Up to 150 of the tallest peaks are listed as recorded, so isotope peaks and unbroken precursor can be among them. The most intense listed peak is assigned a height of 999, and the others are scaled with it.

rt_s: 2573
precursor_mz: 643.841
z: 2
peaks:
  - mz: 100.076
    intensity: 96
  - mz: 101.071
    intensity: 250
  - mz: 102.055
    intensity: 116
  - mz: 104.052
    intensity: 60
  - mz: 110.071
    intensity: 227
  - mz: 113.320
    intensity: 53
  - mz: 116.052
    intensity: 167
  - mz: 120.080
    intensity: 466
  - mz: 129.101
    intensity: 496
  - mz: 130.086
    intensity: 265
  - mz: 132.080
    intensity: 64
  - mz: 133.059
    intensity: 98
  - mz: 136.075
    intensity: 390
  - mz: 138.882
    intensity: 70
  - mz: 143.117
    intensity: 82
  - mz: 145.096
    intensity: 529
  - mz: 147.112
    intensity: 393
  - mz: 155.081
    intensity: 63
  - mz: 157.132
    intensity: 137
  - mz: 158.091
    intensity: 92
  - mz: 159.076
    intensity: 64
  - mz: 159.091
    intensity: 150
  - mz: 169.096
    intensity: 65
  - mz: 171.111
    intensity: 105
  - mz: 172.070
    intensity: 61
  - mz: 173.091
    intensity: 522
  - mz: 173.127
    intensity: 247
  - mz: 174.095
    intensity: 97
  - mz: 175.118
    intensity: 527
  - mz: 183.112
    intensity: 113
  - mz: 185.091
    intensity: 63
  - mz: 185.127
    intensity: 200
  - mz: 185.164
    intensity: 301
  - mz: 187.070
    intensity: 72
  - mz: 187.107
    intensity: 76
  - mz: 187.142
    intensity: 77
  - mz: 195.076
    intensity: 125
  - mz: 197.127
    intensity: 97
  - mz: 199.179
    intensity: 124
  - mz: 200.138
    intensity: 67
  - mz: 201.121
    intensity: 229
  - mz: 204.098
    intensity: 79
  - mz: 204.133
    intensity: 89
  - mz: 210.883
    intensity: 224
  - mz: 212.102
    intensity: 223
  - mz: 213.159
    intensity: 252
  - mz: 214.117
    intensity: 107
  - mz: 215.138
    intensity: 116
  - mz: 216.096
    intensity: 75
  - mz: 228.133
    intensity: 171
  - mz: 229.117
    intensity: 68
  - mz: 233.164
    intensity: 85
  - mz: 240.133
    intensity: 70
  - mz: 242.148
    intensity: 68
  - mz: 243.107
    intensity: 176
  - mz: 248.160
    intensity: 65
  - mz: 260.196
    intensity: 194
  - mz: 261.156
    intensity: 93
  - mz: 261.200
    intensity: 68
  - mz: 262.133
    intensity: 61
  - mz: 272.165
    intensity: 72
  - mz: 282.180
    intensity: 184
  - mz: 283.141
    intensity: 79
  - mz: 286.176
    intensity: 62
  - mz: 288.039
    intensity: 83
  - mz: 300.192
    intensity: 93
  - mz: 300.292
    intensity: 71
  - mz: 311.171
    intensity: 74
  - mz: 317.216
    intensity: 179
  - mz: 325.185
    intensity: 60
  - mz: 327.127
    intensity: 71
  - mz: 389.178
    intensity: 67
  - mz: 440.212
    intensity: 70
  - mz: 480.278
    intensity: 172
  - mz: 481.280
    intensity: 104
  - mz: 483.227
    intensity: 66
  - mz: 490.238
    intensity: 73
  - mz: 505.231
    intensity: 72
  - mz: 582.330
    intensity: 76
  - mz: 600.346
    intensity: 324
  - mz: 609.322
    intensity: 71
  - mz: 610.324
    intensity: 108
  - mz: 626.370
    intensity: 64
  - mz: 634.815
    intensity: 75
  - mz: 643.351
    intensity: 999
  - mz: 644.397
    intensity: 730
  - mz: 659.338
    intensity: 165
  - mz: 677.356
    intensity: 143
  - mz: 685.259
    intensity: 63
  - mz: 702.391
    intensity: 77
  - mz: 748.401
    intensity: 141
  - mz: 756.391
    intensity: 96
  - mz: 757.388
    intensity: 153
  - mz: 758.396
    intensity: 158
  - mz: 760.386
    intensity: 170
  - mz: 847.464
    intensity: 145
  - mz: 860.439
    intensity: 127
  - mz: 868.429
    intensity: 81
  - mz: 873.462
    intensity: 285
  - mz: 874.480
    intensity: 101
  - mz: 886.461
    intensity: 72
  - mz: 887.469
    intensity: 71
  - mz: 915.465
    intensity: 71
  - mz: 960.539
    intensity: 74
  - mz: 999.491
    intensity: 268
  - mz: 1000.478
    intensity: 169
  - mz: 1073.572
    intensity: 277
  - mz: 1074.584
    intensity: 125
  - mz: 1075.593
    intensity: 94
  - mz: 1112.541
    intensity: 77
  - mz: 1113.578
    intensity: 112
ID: NPDIVAGVAAMTK (highly likely, 90%)
Modified residues: none
Calculated mass: 1285.6700 Da
Measured neutral mass: 1285.667 Da
Fragment annotation: 104.05 is immonium M; 129.10 is y1-18; 130.09 is y1-17; 147.11 is y1; 195.08 is b2-17; 212.10 is b2; 248.16 is y2; 327.13 is b3; 440.21 is b4; 610.32 is b6; 659.34 is y7-18; 677.36 is y7; 748.40 is y8; 847.46 is y9; 960.54 is y10

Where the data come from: Protease for the digest: trypsin. The mass spectrometer was Q Exactive HF-X.